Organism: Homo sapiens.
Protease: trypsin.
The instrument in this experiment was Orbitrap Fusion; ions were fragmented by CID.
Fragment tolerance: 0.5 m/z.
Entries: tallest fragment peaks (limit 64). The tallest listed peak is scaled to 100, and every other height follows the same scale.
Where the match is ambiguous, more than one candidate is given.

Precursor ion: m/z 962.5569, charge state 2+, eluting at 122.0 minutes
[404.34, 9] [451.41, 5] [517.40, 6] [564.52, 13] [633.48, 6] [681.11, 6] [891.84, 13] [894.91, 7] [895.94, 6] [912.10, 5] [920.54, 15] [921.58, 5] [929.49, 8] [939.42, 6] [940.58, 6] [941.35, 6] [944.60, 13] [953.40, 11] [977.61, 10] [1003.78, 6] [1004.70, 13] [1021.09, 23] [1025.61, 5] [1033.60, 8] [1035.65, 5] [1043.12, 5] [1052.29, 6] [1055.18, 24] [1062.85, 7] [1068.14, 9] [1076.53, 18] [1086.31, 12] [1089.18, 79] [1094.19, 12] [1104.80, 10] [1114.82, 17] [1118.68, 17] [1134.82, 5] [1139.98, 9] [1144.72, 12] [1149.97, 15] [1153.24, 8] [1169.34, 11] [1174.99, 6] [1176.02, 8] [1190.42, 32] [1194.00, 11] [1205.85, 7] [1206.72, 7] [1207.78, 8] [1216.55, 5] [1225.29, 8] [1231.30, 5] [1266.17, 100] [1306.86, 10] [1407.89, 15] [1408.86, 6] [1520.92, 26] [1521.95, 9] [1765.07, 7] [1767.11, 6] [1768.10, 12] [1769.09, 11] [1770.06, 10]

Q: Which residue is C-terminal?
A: Arginine, i.e. R.

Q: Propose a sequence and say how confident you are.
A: [TMTpro]-VLTTTALSTVSSGVQR
Chance of being right: 99%

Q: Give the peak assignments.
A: 404.34 -> b_1; 633.48 -> y_6; 891.84 -> b_6; 920.54 -> y_9; 921.58 -> y_9 13C; 1004.70 -> b_7; 1033.60 -> y_10; 1104.80 -> y_11; 1205.85 -> y_12; 1206.72 -> y_12 13C; 1306.86 -> y_13; 1407.89 -> y_14; 1408.86 -> y_14 13C; 1520.92 -> y_15; 1521.95 -> y_15 13C

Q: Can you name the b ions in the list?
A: b1, b6 and b7.